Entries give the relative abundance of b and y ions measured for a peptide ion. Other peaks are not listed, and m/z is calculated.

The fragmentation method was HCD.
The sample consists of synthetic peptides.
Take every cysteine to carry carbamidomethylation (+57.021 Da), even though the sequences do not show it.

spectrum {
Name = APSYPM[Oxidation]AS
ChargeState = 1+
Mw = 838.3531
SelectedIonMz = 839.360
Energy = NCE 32
m/z: 169.10 Int.: 80 (b2)
m/z: 256.13 Int.: 120 (b3)
m/z: 324.12 Int.: 100 (y3)
m/z: 419.19 Int.: 80 (b4)
m/z: 421.18 Int.: 1000 (y4)
m/z: 584.24 Int.: 90 (y5)
m/z: 734.32 Int.: 40 (b7)
m/z: 768.32 Int.: 40 (y7)
}

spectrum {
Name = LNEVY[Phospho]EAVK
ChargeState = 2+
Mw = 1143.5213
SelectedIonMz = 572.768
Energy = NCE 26
m/z: 147.11 Int.: 150 (y1)
m/z: 228.13 Int.: 610 (b2)
m/z: 246.18 Int.: 50 (y2)
m/z: 317.22 Int.: 60 (y3)
m/z: 357.18 Int.: 270 (b3)
m/z: 394.68 Int.: 30 (y6²⁺)
m/z: 446.26 Int.: 70 (y4)
m/z: 456.25 Int.: 50 (b4)
m/z: 459.20 Int.: 40 (y7²⁺)
m/z: 516.23 Int.: 260 (y8²⁺)
m/z: 689.29 Int.: 1000 (y5)
m/z: 699.27 Int.: 20 (b5)
m/z: 788.36 Int.: 650 (y6)
m/z: 917.40 Int.: 390 (y7)
m/z: 998.42 Int.: 20 (b8)
m/z: 1031.44 Int.: 330 (y8)
}

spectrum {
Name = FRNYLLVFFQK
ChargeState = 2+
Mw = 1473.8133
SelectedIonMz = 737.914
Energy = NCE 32
m/z: 147.11 Int.: 333 (y1)
m/z: 275.17 Int.: 353 (y2)
m/z: 304.18 Int.: 59 (b2)
m/z: 404.23 Int.: 39 (b6²⁺)
m/z: 422.24 Int.: 353 (y3)
m/z: 453.76 Int.: 157 (b7²⁺)
m/z: 527.30 Int.: 78 (b8²⁺)
m/z: 569.31 Int.: 353 (y4)
m/z: 581.28 Int.: 78 (b4)
m/z: 668.38 Int.: 157 (y5)
m/z: 694.37 Int.: 157 (b5)
m/z: 781.46 Int.: 39 (y6)
m/z: 807.45 Int.: 667 (b6)
m/z: 894.54 Int.: 20 (y7)
m/z: 906.52 Int.: 1000 (b7)
m/z: 1053.59 Int.: 902 (b8)
m/z: 1171.65 Int.: 39 (y9)
m/z: 1200.66 Int.: 569 (b9)
m/z: 1328.71 Int.: 294 (b10)
}

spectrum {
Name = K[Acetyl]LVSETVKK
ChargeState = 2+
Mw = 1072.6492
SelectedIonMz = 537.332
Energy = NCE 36
m/z: 147.11 Int.: 130 (y1)
m/z: 275.21 Int.: 340 (y2)
m/z: 284.20 Int.: 460 (b2)
m/z: 374.28 Int.: 80 (y3)
m/z: 383.27 Int.: 210 (b3)
m/z: 452.28 Int.: 10 (y8²⁺)
m/z: 475.32 Int.: 140 (y4)
m/z: 604.37 Int.: 90 (y5)
m/z: 691.40 Int.: 510 (y6)
m/z: 700.39 Int.: 20 (b6)
m/z: 790.47 Int.: 1000 (y7)
m/z: 903.55 Int.: 320 (y8)
}

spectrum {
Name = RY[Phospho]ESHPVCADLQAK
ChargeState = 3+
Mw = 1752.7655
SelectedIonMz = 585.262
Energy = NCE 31
m/z: 147.11 Int.: 210 (y1)
m/z: 218.15 Int.: 220 (y2)
m/z: 346.21 Int.: 30 (y3)
m/z: 377.14 Int.: 310 (b5²⁺)
m/z: 425.67 Int.: 60 (b6²⁺)
m/z: 459.29 Int.: 130 (y4)
m/z: 475.20 Int.: 210 (b7²⁺)
m/z: 501.26 Int.: 690 (y9²⁺)
m/z: 529.18 Int.: 110 (b3)
m/z: 555.22 Int.: 110 (b8²⁺)
m/z: 590.73 Int.: 40 (b9²⁺)
m/z: 616.21 Int.: 100 (b4)
m/z: 645.36 Int.: 40 (y6)
m/z: 648.25 Int.: 780 (b10²⁺)
m/z: 704.79 Int.: 210 (b11²⁺)
m/z: 753.27 Int.: 1000 (b5)
m/z: 768.82 Int.: 220 (b12²⁺)
m/z: 804.34 Int.: 90 (b13²⁺)
m/z: 805.39 Int.: 600 (y7)
m/z: 904.46 Int.: 210 (y8)
m/z: 1001.51 Int.: 290 (y9)
}

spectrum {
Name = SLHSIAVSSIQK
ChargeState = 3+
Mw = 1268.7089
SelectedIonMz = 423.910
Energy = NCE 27
m/z: 147.11 Int.: 140 (y1)
m/z: 201.12 Int.: 40 (b2)
m/z: 238.15 Int.: 20 (y4²⁺)
m/z: 275.17 Int.: 120 (y2)
m/z: 281.66 Int.: 70 (y5²⁺)
m/z: 331.20 Int.: 30 (y6²⁺)
m/z: 338.18 Int.: 90 (b3)
m/z: 388.26 Int.: 120 (y3)
m/z: 425.21 Int.: 100 (b4)
m/z: 475.29 Int.: 290 (y4)
m/z: 538.30 Int.: 130 (b5)
m/z: 562.32 Int.: 1000 (y5)
m/z: 609.34 Int.: 730 (b6)
m/z: 661.39 Int.: 190 (y6)
m/z: 708.40 Int.: 90 (b7)
m/z: 732.43 Int.: 30 (y7)
}

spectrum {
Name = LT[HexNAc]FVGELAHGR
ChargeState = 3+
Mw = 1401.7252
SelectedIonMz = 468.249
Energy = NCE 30
m/z: 175.12 Int.: 30 (y1)
m/z: 232.14 Int.: 90 (y2)
m/z: 277.16 Int.: 20 (y5²⁺)
m/z: 341.69 Int.: 10 (y6²⁺)
m/z: 369.20 Int.: 140 (y3)
m/z: 370.20 Int.: 120 (y7²⁺)
m/z: 419.73 Int.: 150 (y8²⁺)
m/z: 440.24 Int.: 200 (y4)
m/z: 493.26 Int.: 250 (y9²⁺)
m/z: 553.32 Int.: 210 (y5)
m/z: 682.36 Int.: 110 (y6)
m/z: 721.38 Int.: 20 (b5)
m/z: 739.38 Int.: 1000 (y7)
m/z: 838.45 Int.: 370 (y8)
m/z: 985.52 Int.: 260 (y9)
}